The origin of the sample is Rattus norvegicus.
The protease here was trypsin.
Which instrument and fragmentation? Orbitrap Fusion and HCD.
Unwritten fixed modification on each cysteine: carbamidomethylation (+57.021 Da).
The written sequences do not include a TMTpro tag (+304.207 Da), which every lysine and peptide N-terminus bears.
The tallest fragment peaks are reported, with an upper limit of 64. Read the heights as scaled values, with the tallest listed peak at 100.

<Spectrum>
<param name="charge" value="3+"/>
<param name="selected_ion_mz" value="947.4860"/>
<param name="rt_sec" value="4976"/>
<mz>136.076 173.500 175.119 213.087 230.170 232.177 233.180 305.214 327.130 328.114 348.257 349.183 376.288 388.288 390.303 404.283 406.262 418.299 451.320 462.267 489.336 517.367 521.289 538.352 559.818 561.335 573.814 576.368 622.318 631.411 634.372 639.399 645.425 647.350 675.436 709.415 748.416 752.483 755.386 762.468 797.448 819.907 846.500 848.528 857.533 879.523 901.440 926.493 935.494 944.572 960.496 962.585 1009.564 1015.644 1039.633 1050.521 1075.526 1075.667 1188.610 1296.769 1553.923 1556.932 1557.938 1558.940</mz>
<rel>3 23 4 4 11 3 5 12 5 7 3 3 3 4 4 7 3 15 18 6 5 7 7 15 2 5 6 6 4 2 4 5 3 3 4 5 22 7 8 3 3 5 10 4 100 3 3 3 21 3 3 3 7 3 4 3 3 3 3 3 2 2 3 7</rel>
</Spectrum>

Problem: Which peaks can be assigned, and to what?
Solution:
451.32,y1
538.35,y2
797.45,y4
926.49,y5
418.30,b1
517.37,b2
631.41,b3
846.50,b5
1009.56,b6
573.81,b7++
647.35,b8++
755.39,b10++
819.91,b11++
901.44,b12++
390.30,a1
136.08,Imm-Y
305.21,whole tag

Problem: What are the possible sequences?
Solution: LVNSQYHFTDEYLECVSK
Assignment confidence: 99%

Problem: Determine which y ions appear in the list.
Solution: y1, y2, y4 and y5.

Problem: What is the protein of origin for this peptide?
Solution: Glypican 4 (Gpc4, Q642B0), residues 175 to 192.